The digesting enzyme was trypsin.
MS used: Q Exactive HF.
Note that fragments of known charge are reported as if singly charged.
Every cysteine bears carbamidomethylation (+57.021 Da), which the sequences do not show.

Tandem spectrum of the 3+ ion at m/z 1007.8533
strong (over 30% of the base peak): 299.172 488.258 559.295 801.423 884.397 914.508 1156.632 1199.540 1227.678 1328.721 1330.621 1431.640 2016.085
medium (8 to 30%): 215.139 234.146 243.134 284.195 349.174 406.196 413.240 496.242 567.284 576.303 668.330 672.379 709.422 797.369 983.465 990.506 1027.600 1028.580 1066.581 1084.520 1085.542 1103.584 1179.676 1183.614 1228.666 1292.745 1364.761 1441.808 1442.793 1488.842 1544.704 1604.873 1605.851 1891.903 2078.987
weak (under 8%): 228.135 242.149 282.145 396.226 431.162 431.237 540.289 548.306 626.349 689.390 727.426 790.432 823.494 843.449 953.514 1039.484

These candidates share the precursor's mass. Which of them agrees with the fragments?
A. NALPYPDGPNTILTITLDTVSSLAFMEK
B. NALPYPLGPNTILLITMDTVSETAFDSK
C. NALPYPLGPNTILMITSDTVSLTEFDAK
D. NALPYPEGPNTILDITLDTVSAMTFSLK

Option B, NALPYPLGPNTILLITMDTVSETAFDSK. Matched fragment ions of the b and y series: 5 for A, 17 for B, 5 for C and 4 for D.

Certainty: very strong, 99%
Peaks accounted for:
- 234.146: y2
- 349.174: y3
- 496.242: y4
- 567.284: y5
- 668.330: y6
- 797.369: y7
- 884.397: y8
- 983.465: y9
- 1084.520: y10
- 1199.540: y11
- 1431.640: y13
- 1544.704: y14
- 1183.614: y22++
- 299.172: b3
- 396.226: b4
- 559.295: b5
- 1364.761: b13
- 282.145: b3-NH3